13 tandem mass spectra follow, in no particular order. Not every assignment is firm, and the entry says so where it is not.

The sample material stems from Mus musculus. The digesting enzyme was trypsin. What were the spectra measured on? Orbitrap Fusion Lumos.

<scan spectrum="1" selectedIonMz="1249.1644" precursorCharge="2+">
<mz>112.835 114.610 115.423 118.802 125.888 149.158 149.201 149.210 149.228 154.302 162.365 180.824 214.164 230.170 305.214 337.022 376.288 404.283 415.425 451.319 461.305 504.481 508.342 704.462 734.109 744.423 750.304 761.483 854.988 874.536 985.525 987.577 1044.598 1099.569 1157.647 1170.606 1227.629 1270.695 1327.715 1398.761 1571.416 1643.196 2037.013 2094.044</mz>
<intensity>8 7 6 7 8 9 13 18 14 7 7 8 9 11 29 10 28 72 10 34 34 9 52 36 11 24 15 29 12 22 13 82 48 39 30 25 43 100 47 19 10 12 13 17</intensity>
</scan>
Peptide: (tmtpro)-VGP(ox)P(ox)GPSGNAGP(ox)P(ox)GP(ox)P(ox)GPVGK(tmtpro)
Probability correct: 70%
Alternatives: none close
Interpreted peaks: 1270.70 y10; 987.58 y7; 404.28 b1; 508.34 y2; 1044.60 y8; 1327.72 y11; 1227.63 b11; 1099.57 b9; 704.46 y4; 461.31 b2; 451.32 y1; 1157.65 y9; 305.21 intact tag; 761.48 y5; 376.29 a1; 1170.61 b10; 744.42 b5; 874.54 y6; 1398.76 y12; 2094.04 y20; 985.53 b8; 2037.01 y19

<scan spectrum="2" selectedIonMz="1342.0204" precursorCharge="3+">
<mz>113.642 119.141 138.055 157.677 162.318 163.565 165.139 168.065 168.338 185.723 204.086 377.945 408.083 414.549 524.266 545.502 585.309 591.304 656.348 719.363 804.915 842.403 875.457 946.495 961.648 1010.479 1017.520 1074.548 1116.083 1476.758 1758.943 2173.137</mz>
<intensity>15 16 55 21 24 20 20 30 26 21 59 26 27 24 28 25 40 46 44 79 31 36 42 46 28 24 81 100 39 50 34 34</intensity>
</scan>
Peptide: (tmtpro)-GNDGAVGAAGPP(ox)GPTGPTGP(ox)P(ox)GFP(ox)GAVGAK(tmtpro)GEAGPQGAR
Probability correct: 10%
Alternatives: (tmtpro)-GNDGAVGAAGP(ox)P(ox)GPTGPTGPP(ox)GFP(ox)GAVGAK(tmtpro)GEAGPQGAR (5%); (tmtpro)-GNDGAVGAAGPP(ox)GP(ox)TGPTGPP(ox)GFP(ox)GAVGAK(tmtpro)GEAGPQGAR (5%); (tmtpro)-GNDGAVGAAGPP(ox)GPTGP(ox)TGPP(ox)GFP(ox)GAVGAK(tmtpro)GEAGPQGAR (5%)
The peaks do not settle the modification site.
Interpreted peaks for the first candidate: 1074.55 b10; 1017.52 b9; 719.36 b5; 591.30 b3; 946.50 b8; 656.35 y7; 875.46 b7; 585.31 y6; 842.40 y9; 2173.14 y20

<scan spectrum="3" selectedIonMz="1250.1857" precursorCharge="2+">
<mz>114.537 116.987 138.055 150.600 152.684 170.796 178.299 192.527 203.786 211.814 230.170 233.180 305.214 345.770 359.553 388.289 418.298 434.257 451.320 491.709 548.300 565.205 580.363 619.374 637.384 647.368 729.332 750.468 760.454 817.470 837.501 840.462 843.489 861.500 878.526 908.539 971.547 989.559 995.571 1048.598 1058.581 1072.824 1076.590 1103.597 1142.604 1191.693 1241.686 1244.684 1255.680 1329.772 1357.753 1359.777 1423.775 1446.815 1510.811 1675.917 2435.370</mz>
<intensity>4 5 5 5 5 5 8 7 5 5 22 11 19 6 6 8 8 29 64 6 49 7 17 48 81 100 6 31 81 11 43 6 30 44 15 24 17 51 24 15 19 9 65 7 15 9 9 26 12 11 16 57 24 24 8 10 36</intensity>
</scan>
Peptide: (tmtpro)-ENVLTQSPAIM(ox)SASLGEK(tmtpro)
Probability correct: 75%
Alternatives: none close
Interpreted peaks: 647.37 b3; 637.38 y3; 760.45 b4; 1076.59 b7; 451.32 y1; 1359.78 y11-CH4SO; 989.56 b6; 548.30 b2; 619.37 a3; 861.50 b5; 837.50 y5; 750.47 y4; 843.49 b5-H2O; 434.26 b1; 1244.68 b9; 908.54 y6; 995.57 y7; 1423.78 y11; 1446.82 y12-CH4SO; 305.21 intact tag; 1058.58 b7-H2O; 580.36 y2; 971.55 b6-H2O; 1357.75 b10; 1142.60 y8; 1048.60 a7; 1255.68 y9; 1329.77 a10; 1675.92 y14-CH4SO; 1191.69 y9-CH4SO; 1510.81 y12

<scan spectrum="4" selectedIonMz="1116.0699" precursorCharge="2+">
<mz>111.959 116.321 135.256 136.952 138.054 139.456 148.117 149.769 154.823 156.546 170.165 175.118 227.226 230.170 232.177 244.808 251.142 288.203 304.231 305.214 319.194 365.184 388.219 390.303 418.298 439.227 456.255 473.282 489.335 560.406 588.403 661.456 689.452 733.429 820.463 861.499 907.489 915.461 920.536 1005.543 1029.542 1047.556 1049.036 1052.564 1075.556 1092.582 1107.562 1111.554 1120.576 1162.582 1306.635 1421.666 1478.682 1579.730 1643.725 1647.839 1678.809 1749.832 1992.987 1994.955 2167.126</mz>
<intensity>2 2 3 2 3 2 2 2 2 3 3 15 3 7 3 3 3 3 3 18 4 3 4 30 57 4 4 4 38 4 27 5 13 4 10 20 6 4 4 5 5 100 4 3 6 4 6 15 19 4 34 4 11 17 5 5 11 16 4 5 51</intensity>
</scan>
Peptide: (tmtpro)-IAVTGDSGN(deam)GM(ox)SSFINALR
Probability correct: 90%
Alternatives: none close
Molecular formula: C88[13C]7H156N24[15N]2O33S; Matched intensity: 77%; Order taken from the database: G5-D6, S7-G8, G10-M11, F14-I15, N16-A17
Interpreted peaks: 1047.56 y10-CH4SO; 418.30 b1; 489.34 b2; 1306.64 b11-H2O; 390.30 a1; 588.40 b3; 861.50 b6; 1120.58 b9; 305.21 intact tag; 1579.73 y16-CH4SO; 1749.83 y18-CH4SO; 175.12 y1; 1111.55 y10; 689.45 b4; 1678.81 y17-CH4SO; 1478.68 y15-CH4SO; 820.46 y7; 1107.56 precursor-NH3^2; 907.49 y8; 1643.73 y16; 1005.54 b8; 661.46 a4; 733.43 y6; 560.41 a3; 1162.58 y11-CH4SO; 456.26 y4-NH3; 1421.67 y14-CH4SO; 473.28 y4; 1092.58 a9; 288.20 y2

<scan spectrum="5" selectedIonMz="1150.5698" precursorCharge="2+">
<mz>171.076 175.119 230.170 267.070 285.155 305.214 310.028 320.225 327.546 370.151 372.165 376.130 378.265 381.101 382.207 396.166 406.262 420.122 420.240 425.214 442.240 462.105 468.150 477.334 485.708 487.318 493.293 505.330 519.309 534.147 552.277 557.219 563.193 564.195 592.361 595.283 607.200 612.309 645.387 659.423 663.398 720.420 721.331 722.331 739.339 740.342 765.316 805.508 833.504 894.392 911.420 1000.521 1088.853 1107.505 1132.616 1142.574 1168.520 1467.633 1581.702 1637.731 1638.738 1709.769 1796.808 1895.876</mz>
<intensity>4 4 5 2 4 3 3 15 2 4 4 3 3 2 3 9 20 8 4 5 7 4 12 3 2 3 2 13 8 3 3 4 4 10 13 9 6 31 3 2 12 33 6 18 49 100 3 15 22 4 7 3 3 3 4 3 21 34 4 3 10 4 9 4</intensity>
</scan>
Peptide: (tmtpro)-TVSAGIP(ox)GEP(ox)GSP(ox)GEP(ox)GPP(ox)GR
Probability correct: 70%
Alternatives: none close
Interpreted peaks: 1467.63 y15; 720.42 b5; 612.31 y6; 833.50 b6; 1168.52 y12; 406.26 b1; 805.51 a6; 505.33 b2; 592.36 b3; 663.40 b4; 595.28 y6-NH3; 442.24 y4; 911.42 y9; 425.21 y4-NH3; 894.39 y9-NH3; 175.12 y1; 1132.62 b9; 557.22 internal-P(ox)GEP(ox)GS; 171.08 internal-P(ox)G; 305.21 intact tag; 1637.73 y17; 378.27 a1; 645.39 b4-H2O; 487.32 b2-H2O; 477.33 a2

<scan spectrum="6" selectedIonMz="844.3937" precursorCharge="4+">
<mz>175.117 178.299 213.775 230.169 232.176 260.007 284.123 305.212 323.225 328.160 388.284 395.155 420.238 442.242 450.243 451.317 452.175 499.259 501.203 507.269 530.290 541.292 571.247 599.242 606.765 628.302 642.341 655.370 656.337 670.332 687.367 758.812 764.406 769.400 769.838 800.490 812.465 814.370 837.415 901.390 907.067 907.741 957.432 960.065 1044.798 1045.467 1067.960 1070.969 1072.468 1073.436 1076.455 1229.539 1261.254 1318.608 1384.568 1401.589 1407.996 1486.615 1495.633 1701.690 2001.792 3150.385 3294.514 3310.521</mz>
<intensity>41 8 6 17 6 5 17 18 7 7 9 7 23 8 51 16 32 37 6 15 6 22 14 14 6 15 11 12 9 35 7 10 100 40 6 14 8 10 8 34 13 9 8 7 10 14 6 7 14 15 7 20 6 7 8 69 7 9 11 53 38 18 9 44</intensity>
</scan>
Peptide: (tmtpro)-M(ox)GFP(ox)GK(tmtpro)DGQDGQDGDRGDSGEEGPP(ox)GR
Probability correct: 75%
Alternatives: none close
Interpreted peaks: 1401.59 y14; 1701.69 y17; 175.12 y1; 2001.79 y20; 499.26 y5; 901.39 y9; 1229.54 y12; 305.21 intact tag; 284.12 internal-EGP; 628.30 y6; 1073.44 y11; 907.07 y24^3; 814.37 y8; 758.81 y15^2; 656.34 b3; 837.42 b10^2; 1384.57 y14-NH3; 442.24 y4; 687.37 b7^2; 328.16 y3-NH3; 606.77 y12-NH3^2

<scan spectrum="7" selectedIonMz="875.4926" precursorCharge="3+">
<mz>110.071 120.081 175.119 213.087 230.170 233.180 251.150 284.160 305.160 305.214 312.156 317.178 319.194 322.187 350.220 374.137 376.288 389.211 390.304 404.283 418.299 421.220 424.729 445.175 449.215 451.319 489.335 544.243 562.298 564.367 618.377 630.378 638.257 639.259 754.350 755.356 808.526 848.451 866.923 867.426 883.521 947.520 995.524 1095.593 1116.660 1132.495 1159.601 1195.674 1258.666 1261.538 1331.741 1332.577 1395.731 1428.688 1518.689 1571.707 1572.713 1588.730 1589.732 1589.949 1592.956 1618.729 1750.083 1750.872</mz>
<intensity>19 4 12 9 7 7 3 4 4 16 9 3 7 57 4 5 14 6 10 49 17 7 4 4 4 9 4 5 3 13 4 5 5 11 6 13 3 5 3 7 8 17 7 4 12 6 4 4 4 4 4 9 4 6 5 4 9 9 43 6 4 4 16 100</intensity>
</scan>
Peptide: (tmtpro)-VPEM(ox)AVPDVHLPDVQLP(ox)K(tmtpro)
Probability correct: 90%
Alternatives: none close
Molecular formula: C106[13C]14H196N24[15N]4O34S; Matched intensity: 31%; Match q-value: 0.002; Order taken from the database: P2-E3, M4-A5, P7-D8, P12-L16
Interpreted peaks: 404.28 b1; 110.07 imm(H); 947.52 b6; 305.21 intact tag; 376.29 a1; 564.37 y2; 1116.66 y7; 312.16 internal-VPD; 451.32 y1; 883.52 b6-CH4SO; 848.45 b5; 630.38 b3; 544.24 internal-PEM(ox)AV; 374.14 internal-PEM(ox); 449.22 internal-PDVH; 445.18 internal-PEM(ox)A; 1395.73 b10; 1258.67 b9; 350.22 internal-VHL; 1159.60 b8; 562.30 internal-PDVHL

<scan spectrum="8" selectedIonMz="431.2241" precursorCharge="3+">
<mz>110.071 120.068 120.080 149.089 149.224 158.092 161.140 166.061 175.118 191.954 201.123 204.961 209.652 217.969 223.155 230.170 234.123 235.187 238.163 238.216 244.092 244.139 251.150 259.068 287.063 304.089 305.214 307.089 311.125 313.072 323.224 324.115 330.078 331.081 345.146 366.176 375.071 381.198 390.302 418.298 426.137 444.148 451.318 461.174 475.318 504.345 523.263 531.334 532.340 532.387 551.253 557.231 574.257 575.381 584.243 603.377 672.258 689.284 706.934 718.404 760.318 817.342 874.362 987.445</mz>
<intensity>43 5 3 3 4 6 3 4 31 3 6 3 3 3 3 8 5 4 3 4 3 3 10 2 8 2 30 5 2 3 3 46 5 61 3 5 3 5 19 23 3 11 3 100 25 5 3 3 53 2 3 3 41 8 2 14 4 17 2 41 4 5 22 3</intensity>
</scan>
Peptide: [+304.2071]-LGGADLHC[+45.9877]R
Probability correct: 90%
Alternatives: none close
Interpreted peaks: 461.17 y3; 532.34 b3; 324.12 y2; 110.07 imm(H); 718.40 b5; 574.26 y4; 175.12 y1; 305.21 intact tag; 475.32 b2; 418.30 b1; 874.36 y8; 390.30 a1; 689.28 y5; 603.38 b4; 444.15 y3-NH3; 251.15 internal-LH; 287.06 internal-HC[+45.9877]; 575.38 a4; 158.09 y1-NH3; 504.35 a3; 307.09 y2-NH3; 817.34 y7; 366.18 internal-DLH; 672.26 y5-NH3; 760.32 y6; 223.16 internal-LH-CO; 557.23 y4-NH3; 345.15 y5^2; 244.09 internal-GAD; 259.07 internal-HC[+45.9877]-CO

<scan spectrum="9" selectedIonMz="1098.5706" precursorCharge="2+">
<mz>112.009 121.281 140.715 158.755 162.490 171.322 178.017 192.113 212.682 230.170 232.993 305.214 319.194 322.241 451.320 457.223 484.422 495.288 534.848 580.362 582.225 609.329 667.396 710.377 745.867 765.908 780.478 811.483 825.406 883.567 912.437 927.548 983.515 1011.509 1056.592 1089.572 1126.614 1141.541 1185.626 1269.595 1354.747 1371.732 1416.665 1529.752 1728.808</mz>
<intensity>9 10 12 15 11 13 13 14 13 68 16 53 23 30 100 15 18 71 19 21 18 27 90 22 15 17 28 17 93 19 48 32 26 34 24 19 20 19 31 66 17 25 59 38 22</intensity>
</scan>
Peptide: (tmtpro)-W(kyn)NTDSVEEFLSEK(tmtpro)
Probability correct: 90%
Alternatives: none close
Molecular formula: C85[13C]14H152N18[15N]4O33; Matched intensity: 68%; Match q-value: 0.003; Order taken from the database: none
Interpreted peaks: 451.32 y1; 825.41 b4; 667.40 y3; 495.29 b1; 1269.60 b8; 1416.67 b9; 305.21 intact tag; 912.44 b5; 1529.75 b10; 1011.51 b6; 927.55 y5; 1185.63 y7; 780.48 y4; 609.33 b2; 983.52 a6; 1371.73 y9; 1056.59 y6; 1728.81 b12-NH3; 710.38 b3; 580.36 y2; 1089.57 precursor-H2O^2

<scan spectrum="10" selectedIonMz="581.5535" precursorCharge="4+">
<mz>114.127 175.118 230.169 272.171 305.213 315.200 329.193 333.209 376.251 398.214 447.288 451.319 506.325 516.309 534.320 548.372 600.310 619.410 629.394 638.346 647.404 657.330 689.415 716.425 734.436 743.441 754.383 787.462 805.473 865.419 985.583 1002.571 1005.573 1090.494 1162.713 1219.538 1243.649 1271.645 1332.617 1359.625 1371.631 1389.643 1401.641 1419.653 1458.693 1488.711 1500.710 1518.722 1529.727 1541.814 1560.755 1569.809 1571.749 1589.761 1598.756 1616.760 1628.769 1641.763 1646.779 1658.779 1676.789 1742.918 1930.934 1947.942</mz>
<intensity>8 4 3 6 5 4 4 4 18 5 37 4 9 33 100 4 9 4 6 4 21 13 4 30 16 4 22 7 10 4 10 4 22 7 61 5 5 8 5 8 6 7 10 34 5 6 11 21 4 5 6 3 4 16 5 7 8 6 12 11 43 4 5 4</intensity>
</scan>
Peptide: (tmtpro)-AASISAVSLEVAQPGPSSGPR + a calcium ion in place of two protons (+37.947 Da) (site open)
Probability correct: 90%
Alternatives: none close
Interpreted peaks: 534.32 b3; 1676.79 y17; 447.29 b2; 1419.65 y14; 516.31 b3-H2O; 716.43 b5-H2O; 754.38 y8; 1518.72 y15; 647.40 b4; 376.25 b1; 1589.76 y16; 734.44 b5; 657.33 y7; 1658.78 y17-H2O; 1500.71 y15-H2O; 805.47 b6; 1401.64 y14-H2O; 506.33 a3; 600.31 y6; 1271.65 b10; 787.46 b6-H2O; 629.39 b4-H2O; 272.17 y2; 398.21 y4-H2O; 1243.65 a10; 1219.54 y12; 1332.62 y13; 305.21 intact tag; 1541.81 a13; 619.41 a4; 1947.94 y20; 1571.75 y16-H2O; 329.19 y3; 865.42 y9-NH3; 175.12 y1; 1569.81 b13

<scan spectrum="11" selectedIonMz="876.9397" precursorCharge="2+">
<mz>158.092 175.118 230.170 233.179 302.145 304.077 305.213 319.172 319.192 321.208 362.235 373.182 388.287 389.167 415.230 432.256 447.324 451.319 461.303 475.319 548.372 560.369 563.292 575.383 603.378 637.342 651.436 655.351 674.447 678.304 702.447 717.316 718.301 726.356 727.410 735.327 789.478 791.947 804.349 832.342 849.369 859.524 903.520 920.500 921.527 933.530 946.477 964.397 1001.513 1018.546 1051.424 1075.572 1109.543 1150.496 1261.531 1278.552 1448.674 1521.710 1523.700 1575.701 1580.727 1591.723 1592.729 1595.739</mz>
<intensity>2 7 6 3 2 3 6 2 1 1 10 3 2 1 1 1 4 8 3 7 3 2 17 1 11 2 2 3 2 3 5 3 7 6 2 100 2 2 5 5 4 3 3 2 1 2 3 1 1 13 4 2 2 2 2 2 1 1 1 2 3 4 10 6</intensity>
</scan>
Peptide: [+304.2071]-GIQVSNN[+0.9840]GPC[+45.9877]LGSR
Probability correct: 90%
Alternatives: none close
Interpreted peaks: 735.33 y7; 1018.55 b7; 603.38 b3; 362.24 b1; 175.12 y1; 475.32 b2; 718.30 y7-NH3; 305.21 intact tag; 702.45 b4; 832.34 y8-H2O; 1051.42 y10; 447.32 a2; 304.08 internal-GPC[+45.9877]; 903.52 b6; 678.30 y6; 717.32 y7-H2O; 319.17 y3; 1278.55 y12; 674.45 a4; 1261.53 y12-NH3; 789.48 b5; 302.15 y3-NH3; 1075.57 b8; 1150.50 y11; 158.09 y1-NH3; 575.38 a3; 964.40 y9; 1001.51 b7-NH3; 415.23 y4-NH3; 432.26 y4

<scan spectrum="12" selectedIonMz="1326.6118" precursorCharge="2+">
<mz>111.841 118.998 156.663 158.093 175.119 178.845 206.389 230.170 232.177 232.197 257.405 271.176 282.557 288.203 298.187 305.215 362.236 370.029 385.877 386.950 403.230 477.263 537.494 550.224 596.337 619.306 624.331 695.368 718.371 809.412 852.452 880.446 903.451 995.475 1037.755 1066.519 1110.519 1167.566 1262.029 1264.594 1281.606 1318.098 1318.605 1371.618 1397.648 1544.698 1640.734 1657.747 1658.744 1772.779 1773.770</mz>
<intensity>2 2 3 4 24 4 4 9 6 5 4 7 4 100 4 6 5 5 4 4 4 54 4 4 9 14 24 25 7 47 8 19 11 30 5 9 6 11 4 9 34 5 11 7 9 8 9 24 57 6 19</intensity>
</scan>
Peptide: (tmtpro)-GDFANAN(deam)NFDNTYGQVSEDLR
Probability correct: 99%
Alternatives: none close
Molecular formula: C107[13C]7H167N29[15N]2O42; Matched intensity: 72%; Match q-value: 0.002; Order taken from the database: N8-D10, G14-Q15, S17-E18
Interpreted peaks: 288.20 y2; 477.26 b2; 809.41 b5; 1281.61 y11; 995.48 b7; 695.37 b4; 175.12 y1; 624.33 b3; 1657.75 y14; 880.45 b6; 619.31 y5; 903.45 y8; 1318.61 precursor-NH3^2 iso1; 1167.57 y10; 596.34 a3; 1066.52 y9; 852.45 a6; 718.37 y6; 271.18 y2-NH3; 1371.62 b10; 305.22 intact tag; 1772.78 y15; 362.24 b1; 1318.10 precursor-NH3^2; 158.09 y1-NH3; 403.23 y3

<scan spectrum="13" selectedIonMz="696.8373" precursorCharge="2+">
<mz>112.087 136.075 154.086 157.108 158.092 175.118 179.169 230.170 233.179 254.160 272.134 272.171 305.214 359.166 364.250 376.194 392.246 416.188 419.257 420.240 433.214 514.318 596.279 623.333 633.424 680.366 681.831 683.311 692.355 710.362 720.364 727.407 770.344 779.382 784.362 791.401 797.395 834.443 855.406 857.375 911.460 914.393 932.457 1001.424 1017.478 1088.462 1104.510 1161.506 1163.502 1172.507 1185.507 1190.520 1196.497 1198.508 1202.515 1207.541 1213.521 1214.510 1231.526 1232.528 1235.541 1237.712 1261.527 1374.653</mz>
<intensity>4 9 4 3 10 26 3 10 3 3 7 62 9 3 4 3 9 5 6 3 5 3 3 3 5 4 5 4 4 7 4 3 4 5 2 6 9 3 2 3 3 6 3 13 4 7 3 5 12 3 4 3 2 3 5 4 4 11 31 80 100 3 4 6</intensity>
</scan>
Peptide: (tmtpro)-SSGSSSYGSGGR
Probability correct: 99%
Alternatives: none close
Molecular formula: C49[13C]7H90N16[15N]2O23; Matched intensity: 28%; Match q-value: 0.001; Order taken from the database: none
Interpreted peaks: 175.12 y1; 1001.42 y11; 158.09 y1-NH3; 136.08 imm(Y); 392.25 b1; 797.40 b6; 305.21 intact tag; 710.36 b5; 272.13 y3-NH3; 914.39 y10; 433.21 y5; 779.38 b6-H2O; 416.19 y5-NH3; 770.34 y8; 683.31 y7; 112.09 imm(R-NH3); 364.25 a1; 1017.48 b8; 692.36 b5-H2O; 596.28 y6; 359.17 y4-NH3; 857.38 y9; 1104.51 b9; 157.11 y1-H2O; 623.33 b4; 376.19 y4